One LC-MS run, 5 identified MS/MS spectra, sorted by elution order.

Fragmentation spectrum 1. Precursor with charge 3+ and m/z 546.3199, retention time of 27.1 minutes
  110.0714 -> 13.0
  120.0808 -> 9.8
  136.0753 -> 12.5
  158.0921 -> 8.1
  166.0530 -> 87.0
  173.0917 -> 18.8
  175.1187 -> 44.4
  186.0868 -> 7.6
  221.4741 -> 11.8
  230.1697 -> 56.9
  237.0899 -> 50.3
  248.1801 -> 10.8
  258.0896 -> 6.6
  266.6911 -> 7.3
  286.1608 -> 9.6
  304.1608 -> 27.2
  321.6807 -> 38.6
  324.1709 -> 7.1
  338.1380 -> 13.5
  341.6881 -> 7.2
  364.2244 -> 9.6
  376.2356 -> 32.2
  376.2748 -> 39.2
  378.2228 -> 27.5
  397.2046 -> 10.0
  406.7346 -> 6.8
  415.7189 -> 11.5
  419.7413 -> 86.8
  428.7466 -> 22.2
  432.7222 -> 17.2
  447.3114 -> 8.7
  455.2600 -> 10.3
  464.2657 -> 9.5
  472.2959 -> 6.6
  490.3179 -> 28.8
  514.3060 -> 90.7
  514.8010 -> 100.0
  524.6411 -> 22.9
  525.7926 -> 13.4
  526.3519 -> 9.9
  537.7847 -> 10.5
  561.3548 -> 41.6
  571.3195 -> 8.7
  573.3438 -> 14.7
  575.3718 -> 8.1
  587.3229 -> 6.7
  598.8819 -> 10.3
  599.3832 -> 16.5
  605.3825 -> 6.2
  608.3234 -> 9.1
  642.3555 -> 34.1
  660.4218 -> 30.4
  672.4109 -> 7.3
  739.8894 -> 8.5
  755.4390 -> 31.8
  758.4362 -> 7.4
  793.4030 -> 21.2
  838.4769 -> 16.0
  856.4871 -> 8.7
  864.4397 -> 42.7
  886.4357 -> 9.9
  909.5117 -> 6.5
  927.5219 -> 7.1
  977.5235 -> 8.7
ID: [TMT6plex]-NYTGQAIVANK[TMT6plex], secure
Modified residues: a TMT 6/10/11-plex tag on the N-terminus and a TMT 6/10/11-plex tag on K11 | Chemical formula: C67[13C]8H123N17[15N]2O21 | Cleavage: one end was not made by the enzyme | Order not fixed by the main ion series: N1-T3, G4-Q5
Interpreted peaks:
  110.0714 -> 13.0 ?
  120.0808 -> 9.8 ?
  136.0753 -> 12.5 immonium Y
  158.0921 -> 8.1 ?
  166.0530 -> 87.0 ?
  173.0917 -> 18.8 ?
  175.1187 -> 44.4 ?
  186.0868 -> 7.6 ?
  221.4741 -> 11.8 ?
  230.1697 -> 56.9 cleaved tag
  237.0899 -> 50.3 ?
  248.1801 -> 10.8 ?
  258.0896 -> 6.6 ?
  266.6911 -> 7.3 ?
  286.1608 -> 9.6 ?
  304.1608 -> 27.2 ?
  321.6807 -> 38.6 ?
  324.1709 -> 7.1 ?
  338.1380 -> 13.5 ?
  341.6881 -> 7.2 ?
  364.2244 -> 9.6 ?
  376.2356 -> 32.2 ?
  376.2748 -> 39.2 y_1
  378.2228 -> 27.5 ?
  397.2046 -> 10.0 ?
  406.7346 -> 6.8 ?
  415.7189 -> 11.5 ?
  419.7413 -> 86.8 ?
  428.7466 -> 22.2 ?
  432.7222 -> 17.2 ?
  447.3114 -> 8.7 ?
  455.2600 -> 10.3 ?
  464.2657 -> 9.5 ?
  472.2959 -> 6.6 ?
  490.3179 -> 28.8 y_2
  514.3060 -> 90.7 ?
  514.8010 -> 100.0 ?
  524.6411 -> 22.9 ?
  525.7926 -> 13.4 ?
  526.3519 -> 9.9 ?
  537.7847 -> 10.5 ?
  561.3548 -> 41.6 y_3
  571.3195 -> 8.7 ?
  573.3438 -> 14.7 ?
  575.3718 -> 8.1 ?
  587.3229 -> 6.7 ?
  598.8819 -> 10.3 ?
  599.3832 -> 16.5 ?
  605.3825 -> 6.2 ?
  608.3234 -> 9.1 b_3
  642.3555 -> 34.1 ?
  660.4218 -> 30.4 y_4
  672.4109 -> 7.3 ?
  739.8894 -> 8.5 ?
  755.4390 -> 31.8 ?
  758.4362 -> 7.4 ?
  793.4030 -> 21.2 b_5
  838.4769 -> 16.0 ?
  856.4871 -> 8.7 ?
  864.4397 -> 42.7 b_6
  886.4357 -> 9.9 ?
  909.5117 -> 6.5 ?
  927.5219 -> 7.1 ?
  977.5235 -> 8.7 b_7

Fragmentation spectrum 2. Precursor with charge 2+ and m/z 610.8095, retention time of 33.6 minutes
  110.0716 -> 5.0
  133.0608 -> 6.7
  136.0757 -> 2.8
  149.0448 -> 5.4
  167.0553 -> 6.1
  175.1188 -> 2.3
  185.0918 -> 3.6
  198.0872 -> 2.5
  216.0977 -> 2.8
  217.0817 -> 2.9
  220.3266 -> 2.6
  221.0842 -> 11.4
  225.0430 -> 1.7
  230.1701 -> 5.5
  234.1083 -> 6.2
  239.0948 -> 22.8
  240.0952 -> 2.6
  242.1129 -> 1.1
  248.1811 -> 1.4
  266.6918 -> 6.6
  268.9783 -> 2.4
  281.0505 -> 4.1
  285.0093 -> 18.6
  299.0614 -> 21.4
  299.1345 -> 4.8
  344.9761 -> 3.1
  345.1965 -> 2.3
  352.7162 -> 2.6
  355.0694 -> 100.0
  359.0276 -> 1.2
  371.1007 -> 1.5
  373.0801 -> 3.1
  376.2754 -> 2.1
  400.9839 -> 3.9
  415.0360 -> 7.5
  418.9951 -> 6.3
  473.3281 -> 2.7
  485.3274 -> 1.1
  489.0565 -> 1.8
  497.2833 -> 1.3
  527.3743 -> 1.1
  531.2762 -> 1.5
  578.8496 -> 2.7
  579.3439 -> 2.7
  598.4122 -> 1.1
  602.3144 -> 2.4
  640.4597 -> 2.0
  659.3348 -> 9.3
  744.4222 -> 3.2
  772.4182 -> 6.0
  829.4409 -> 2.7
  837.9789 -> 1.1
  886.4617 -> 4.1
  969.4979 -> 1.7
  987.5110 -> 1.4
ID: [TMT6plex]-DWAGIGGTTN, probable
Modified residues: a TMT 6/10/11-plex tag on the N-terminus | Chemical formula: C50[13C]4H82N13[15N]O18 | Cleavage: one end was not made by the enzyme | Order not fixed by the main ion series: none
Interpreted peaks:
  110.0716 -> 5.0 ?
  133.0608 -> 6.7 y_1
  136.0757 -> 2.8 ?
  149.0448 -> 5.4 ?
  167.0553 -> 6.1 ?
  175.1188 -> 2.3 ?
  185.0918 -> 3.6 ?
  198.0872 -> 2.5 ?
  216.0977 -> 2.8 y_2-H2O
  217.0817 -> 2.9 y_2-NH3
  220.3266 -> 2.6 ?
  221.0842 -> 11.4 ?
  225.0430 -> 1.7 ?
  230.1701 -> 5.5 cleaved tag
  234.1083 -> 6.2 y_2
  239.0948 -> 22.8 ?
  240.0952 -> 2.6 ?
  242.1129 -> 1.1 ?
  248.1811 -> 1.4 ?
  266.6918 -> 6.6 ?
  268.9783 -> 2.4 ?
  281.0505 -> 4.1 ?
  285.0093 -> 18.6 ?
  299.0614 -> 21.4 ?
  299.1345 -> 4.8 ?
  344.9761 -> 3.1 ?
  345.1965 -> 2.3 b_1
  352.7162 -> 2.6 ?
  355.0694 -> 100.0 ?
  359.0276 -> 1.2 ?
  371.1007 -> 1.5 ?
  373.0801 -> 3.1 ?
  376.2754 -> 2.1 ?
  400.9839 -> 3.9 ?
  415.0360 -> 7.5 ?
  418.9951 -> 6.3 ?
  473.3281 -> 2.7 ?
  485.3274 -> 1.1 ?
  489.0565 -> 1.8 ?
  497.2833 -> 1.3 ?
  527.3743 -> 1.1 ?
  531.2762 -> 1.5 b_2
  578.8496 -> 2.7 ?
  579.3439 -> 2.7 ?
  598.4122 -> 1.1 ?
  602.3144 -> 2.4 b_3
  640.4597 -> 2.0 ?
  659.3348 -> 9.3 b_4
  744.4222 -> 3.2 a_5
  772.4182 -> 6.0 b_5
  829.4409 -> 2.7 b_6
  837.9789 -> 1.1 ?
  886.4617 -> 4.1 b_7
  969.4979 -> 1.7 b_8-H2O
  987.5110 -> 1.4 b_8

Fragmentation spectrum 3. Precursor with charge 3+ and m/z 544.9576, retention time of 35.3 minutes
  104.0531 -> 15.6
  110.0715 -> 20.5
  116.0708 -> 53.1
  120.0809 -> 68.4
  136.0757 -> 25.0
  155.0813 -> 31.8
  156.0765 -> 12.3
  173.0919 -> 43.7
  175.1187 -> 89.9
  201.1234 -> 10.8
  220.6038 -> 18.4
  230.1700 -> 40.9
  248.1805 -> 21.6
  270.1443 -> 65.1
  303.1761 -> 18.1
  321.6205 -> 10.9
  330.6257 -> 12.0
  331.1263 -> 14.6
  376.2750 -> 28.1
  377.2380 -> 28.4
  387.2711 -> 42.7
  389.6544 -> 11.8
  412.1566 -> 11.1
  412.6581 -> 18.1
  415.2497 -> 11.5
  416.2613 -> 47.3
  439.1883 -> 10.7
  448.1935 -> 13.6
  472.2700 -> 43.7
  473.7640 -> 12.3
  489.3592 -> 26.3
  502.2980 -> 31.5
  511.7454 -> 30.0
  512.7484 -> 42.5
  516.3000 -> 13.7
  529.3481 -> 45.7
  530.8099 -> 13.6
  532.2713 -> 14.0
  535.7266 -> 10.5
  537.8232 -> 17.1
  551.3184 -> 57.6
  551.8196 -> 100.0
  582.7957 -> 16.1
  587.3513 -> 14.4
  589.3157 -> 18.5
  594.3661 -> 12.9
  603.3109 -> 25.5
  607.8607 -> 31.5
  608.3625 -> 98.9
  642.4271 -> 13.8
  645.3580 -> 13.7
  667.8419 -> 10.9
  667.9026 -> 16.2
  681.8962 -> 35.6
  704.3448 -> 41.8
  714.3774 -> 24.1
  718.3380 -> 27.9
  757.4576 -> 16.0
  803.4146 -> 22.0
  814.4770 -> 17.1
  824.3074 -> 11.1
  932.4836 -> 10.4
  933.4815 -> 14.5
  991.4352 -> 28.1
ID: [TMT6plex]-NAGMDTGDILLQR, secure
Modified residues: a TMT 6/10/11-plex tag on the N-terminus | Chemical formula: C65[13C]4H118N19[15N]O23S | Cleavage: one end was not made by the enzyme | Order not fixed by the main ion series: N1-A2
Interpreted peaks:
  104.0531 -> 15.6 immonium M
  110.0715 -> 20.5 ?
  116.0708 -> 53.1 ?
  120.0809 -> 68.4 ?
  136.0757 -> 25.0 ?
  155.0813 -> 31.8 ?
  156.0765 -> 12.3 ?
  173.0919 -> 43.7 ?
  175.1187 -> 89.9 y_1
  201.1234 -> 10.8 ?
  220.6038 -> 18.4 ?
  230.1700 -> 40.9 cleaved tag
  248.1805 -> 21.6 ?
  270.1443 -> 65.1 ?
  303.1761 -> 18.1 y_2
  321.6205 -> 10.9 ?
  330.6257 -> 12.0 ?
  331.1263 -> 14.6 ?
  376.2750 -> 28.1 ?
  377.2380 -> 28.4 ?
  387.2711 -> 42.7 ?
  389.6544 -> 11.8 ?
  412.1566 -> 11.1 ?
  412.6581 -> 18.1 ?
  415.2497 -> 11.5 b_2
  416.2613 -> 47.3 y_3
  439.1883 -> 10.7 ?
  448.1935 -> 13.6 ?
  472.2700 -> 43.7 b_3
  473.7640 -> 12.3 ?
  489.3592 -> 26.3 ?
  502.2980 -> 31.5 ?
  511.7454 -> 30.0 ?
  512.7484 -> 42.5 ?
  516.3000 -> 13.7 ?
  529.3481 -> 45.7 y_4
  530.8099 -> 13.6 ?
  532.2713 -> 14.0 ?
  535.7266 -> 10.5 ?
  537.8232 -> 17.1 ?
  551.3184 -> 57.6 ?
  551.8196 -> 100.0 ?
  582.7957 -> 16.1 ?
  587.3513 -> 14.4 ?
  589.3157 -> 18.5 ?
  594.3661 -> 12.9 ?
  603.3109 -> 25.5 b_4
  607.8607 -> 31.5 ?
  608.3625 -> 98.9 ?
  642.4271 -> 13.8 y_5
  645.3580 -> 13.7 ?
  667.8419 -> 10.9 ?
  667.9026 -> 16.2 ?
  681.8962 -> 35.6 ?
  704.3448 -> 41.8 ?
  714.3774 -> 24.1 ?
  718.3380 -> 27.9 b_5
  757.4576 -> 16.0 y_6
  803.4146 -> 22.0 ?
  814.4770 -> 17.1 y_7
  824.3074 -> 11.1 ?
  932.4836 -> 10.4 ?
  933.4815 -> 14.5 ?
  991.4352 -> 28.1 b_8

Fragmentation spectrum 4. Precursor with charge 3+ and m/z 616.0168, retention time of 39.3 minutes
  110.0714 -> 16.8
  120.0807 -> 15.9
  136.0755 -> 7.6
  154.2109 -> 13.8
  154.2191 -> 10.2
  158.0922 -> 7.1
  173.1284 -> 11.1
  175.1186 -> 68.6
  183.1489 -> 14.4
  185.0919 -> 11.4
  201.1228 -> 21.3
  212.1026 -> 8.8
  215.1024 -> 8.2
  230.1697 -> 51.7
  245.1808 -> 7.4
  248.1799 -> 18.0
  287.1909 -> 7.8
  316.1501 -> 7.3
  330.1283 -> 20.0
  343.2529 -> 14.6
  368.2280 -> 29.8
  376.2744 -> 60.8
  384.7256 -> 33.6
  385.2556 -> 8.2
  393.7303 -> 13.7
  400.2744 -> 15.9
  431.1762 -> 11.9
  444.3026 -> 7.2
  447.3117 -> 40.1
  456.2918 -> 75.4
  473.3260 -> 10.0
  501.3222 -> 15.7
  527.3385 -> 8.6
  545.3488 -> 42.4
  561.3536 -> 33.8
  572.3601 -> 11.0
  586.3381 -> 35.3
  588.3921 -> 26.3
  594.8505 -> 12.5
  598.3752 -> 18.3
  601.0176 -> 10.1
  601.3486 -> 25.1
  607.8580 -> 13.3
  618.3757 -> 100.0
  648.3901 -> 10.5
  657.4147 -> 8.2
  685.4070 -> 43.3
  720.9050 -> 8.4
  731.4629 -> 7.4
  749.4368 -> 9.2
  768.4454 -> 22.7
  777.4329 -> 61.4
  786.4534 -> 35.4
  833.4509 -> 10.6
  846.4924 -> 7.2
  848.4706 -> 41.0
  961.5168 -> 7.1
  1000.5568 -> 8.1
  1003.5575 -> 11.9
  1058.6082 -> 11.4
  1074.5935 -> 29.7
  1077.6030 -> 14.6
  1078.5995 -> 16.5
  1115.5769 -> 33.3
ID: [TMT6plex]-LENVTVN[Deamidated]DLGNAK[TMT6plex], secure
Modified residues: a TMT 6/10/11-plex tag on the N-terminus, deamidation on N7 and a TMT 6/10/11-plex tag on K13 | Chemical formula: C74[13C]8H138N18[15N]2O27 | Order not fixed by the main ion series: E2-N3
Interpreted peaks:
  110.0714 -> 16.8 ?
  120.0807 -> 15.9 ?
  136.0755 -> 7.6 ?
  154.2109 -> 13.8 ?
  154.2191 -> 10.2 ?
  158.0922 -> 7.1 ?
  173.1284 -> 11.1 ?
  175.1186 -> 68.6 ?
  183.1489 -> 14.4 ?
  185.0919 -> 11.4 ?
  201.1228 -> 21.3 ?
  212.1026 -> 8.8 ?
  215.1024 -> 8.2 ?
  230.1697 -> 51.7 cleaved tag
  245.1808 -> 7.4 ?
  248.1799 -> 18.0 ?
  287.1909 -> 7.8 ?
  316.1501 -> 7.3 int. TVN[Deamidated]
  330.1283 -> 20.0 int. VN[Deamidated]D
  343.2529 -> 14.6 b_1
  368.2280 -> 29.8 ?
  376.2744 -> 60.8 y_1
  384.7256 -> 33.6 ?
  385.2556 -> 8.2 ?
  393.7303 -> 13.7 ?
  400.2744 -> 15.9 ?
  431.1762 -> 11.9 int. TVN[Deamidated]D
  444.3026 -> 7.2 a_2
  447.3117 -> 40.1 y_2
  456.2918 -> 75.4 ?
  473.3260 -> 10.0 ?
  501.3222 -> 15.7 ?
  527.3385 -> 8.6 ?
  545.3488 -> 42.4 ?
  561.3536 -> 33.8 y_3
  572.3601 -> 11.0 ?
  586.3381 -> 35.3 b_3
  588.3921 -> 26.3 ?
  594.8505 -> 12.5 ?
  598.3752 -> 18.3 ?
  601.0176 -> 10.1 ?
  601.3486 -> 25.1 y_4-NH3
  607.8580 -> 13.3 ?
  618.3757 -> 100.0 y_4
  648.3901 -> 10.5 ?
  657.4147 -> 8.2 a_4
  685.4070 -> 43.3 b_4
  720.9050 -> 8.4 ?
  731.4629 -> 7.4 y_5
  749.4368 -> 9.2 ?
  768.4454 -> 22.7 b_5-H2O
  777.4329 -> 61.4 ?
  786.4534 -> 35.4 b_5
  833.4509 -> 10.6 ?
  846.4924 -> 7.2 y_6
  848.4706 -> 41.0 ?
  961.5168 -> 7.1 y_7
  1000.5568 -> 8.1 b_7
  1003.5575 -> 11.9 ?
  1058.6082 -> 11.4 ?
  1074.5935 -> 29.7 ?
  1077.6030 -> 14.6 ?
  1078.5995 -> 16.5 ?
  1115.5769 -> 33.3 b_8

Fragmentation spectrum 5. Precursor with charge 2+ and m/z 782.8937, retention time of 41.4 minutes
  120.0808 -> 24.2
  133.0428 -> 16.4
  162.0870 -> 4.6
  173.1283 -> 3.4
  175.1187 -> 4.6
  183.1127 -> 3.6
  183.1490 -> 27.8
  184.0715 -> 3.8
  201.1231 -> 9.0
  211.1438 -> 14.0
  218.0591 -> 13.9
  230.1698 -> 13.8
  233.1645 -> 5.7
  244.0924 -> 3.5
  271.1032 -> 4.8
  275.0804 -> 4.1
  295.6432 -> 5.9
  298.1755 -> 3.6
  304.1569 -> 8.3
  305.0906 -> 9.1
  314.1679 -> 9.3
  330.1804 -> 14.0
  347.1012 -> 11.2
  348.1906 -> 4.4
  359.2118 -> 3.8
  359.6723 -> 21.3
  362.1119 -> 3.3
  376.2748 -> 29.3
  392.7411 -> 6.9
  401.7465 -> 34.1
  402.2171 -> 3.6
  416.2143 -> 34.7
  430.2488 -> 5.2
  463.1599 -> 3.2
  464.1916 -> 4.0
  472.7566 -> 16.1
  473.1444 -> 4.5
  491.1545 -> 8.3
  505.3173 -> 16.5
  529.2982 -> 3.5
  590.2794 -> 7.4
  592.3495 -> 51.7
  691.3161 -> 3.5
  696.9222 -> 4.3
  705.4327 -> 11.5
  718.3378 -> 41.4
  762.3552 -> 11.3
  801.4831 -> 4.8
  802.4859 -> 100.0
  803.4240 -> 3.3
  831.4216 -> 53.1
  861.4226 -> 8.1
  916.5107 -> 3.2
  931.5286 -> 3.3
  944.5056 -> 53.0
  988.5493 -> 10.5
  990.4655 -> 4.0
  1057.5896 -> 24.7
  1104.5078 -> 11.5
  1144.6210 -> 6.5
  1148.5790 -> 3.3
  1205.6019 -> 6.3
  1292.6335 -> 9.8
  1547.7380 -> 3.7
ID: ISFINEVANIC[Carbamidomethyl]ER, probable
Modified residues: carbamidomethylation on C11 | Chemical formula: C67H109N19O22S | Order not fixed by the main ion series: I1-S2, N9-I10, C11-E12
Interpreted peaks:
  120.0808 -> 24.2 immonium F
  133.0428 -> 16.4 immonium C(cam)
  162.0870 -> 4.6 ?
  173.1283 -> 3.4 a_2
  175.1187 -> 4.6 y_1
  183.1127 -> 3.6 b_2-H2O
  183.1490 -> 27.8 ?
  184.0715 -> 3.8 ?
  201.1231 -> 9.0 b_2
  211.1438 -> 14.0 ?
  218.0591 -> 13.9 ?
  230.1698 -> 13.8 ?
  233.1645 -> 5.7 ?
  244.0924 -> 3.5 ?
  271.1032 -> 4.8 ?
  275.0804 -> 4.1 ?
  295.6432 -> 5.9 ?
  298.1755 -> 3.6 ?
  304.1569 -> 8.3 ?
  305.0906 -> 9.1 ?
  314.1679 -> 9.3 ?
  330.1804 -> 14.0 b_3-H2O
  347.1012 -> 11.2 ?
  348.1906 -> 4.4 b_3
  359.2118 -> 3.8 ?
  359.6723 -> 21.3 ?
  362.1119 -> 3.3 ?
  376.2748 -> 29.3 ?
  392.7411 -> 6.9 ?
  401.7465 -> 34.1 ?
  402.2171 -> 3.6 ?
  416.2143 -> 34.7 ?
  430.2488 -> 5.2 ?
  463.1599 -> 3.2 ?
  464.1916 -> 4.0 y_3
  472.7566 -> 16.1 ?
  473.1444 -> 4.5 ?
  491.1545 -> 8.3 ?
  505.3173 -> 16.5 ?
  529.2982 -> 3.5 ?
  590.2794 -> 7.4 ?
  592.3495 -> 51.7 ?
  691.3161 -> 3.5 y_5
  696.9222 -> 4.3 ?
  705.4327 -> 11.5 ?
  718.3378 -> 41.4 ?
  762.3552 -> 11.3 y_6
  801.4831 -> 4.8 ?
  802.4859 -> 100.0 ?
  803.4240 -> 3.3 b_7
  831.4216 -> 53.1 ?
  861.4226 -> 8.1 y_7
  916.5107 -> 3.2 ?
  931.5286 -> 3.3 ?
  944.5056 -> 53.0 ?
  988.5493 -> 10.5 ?
  990.4655 -> 4.0 y_8
  1057.5896 -> 24.7 ?
  1104.5078 -> 11.5 y_9
  1144.6210 -> 6.5 ?
  1148.5790 -> 3.3 ?
  1205.6019 -> 6.3 ?
  1292.6335 -> 9.8 ?
  1547.7380 -> 3.7 ?

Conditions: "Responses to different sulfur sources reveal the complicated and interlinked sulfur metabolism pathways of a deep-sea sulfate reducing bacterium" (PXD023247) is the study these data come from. Species: Oceanidesulfovibrio marinus. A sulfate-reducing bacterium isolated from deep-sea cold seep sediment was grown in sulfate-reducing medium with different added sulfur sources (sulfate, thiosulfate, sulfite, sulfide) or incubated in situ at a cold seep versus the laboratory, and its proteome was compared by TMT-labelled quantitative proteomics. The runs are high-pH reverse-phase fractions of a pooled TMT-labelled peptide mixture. Recorded for this sample: run type: fraction series; strain: CS1; material: cells. Digestion of the proteins employed trypsin. Instrument and fragmentation method: Q Exactive Plus, HCD.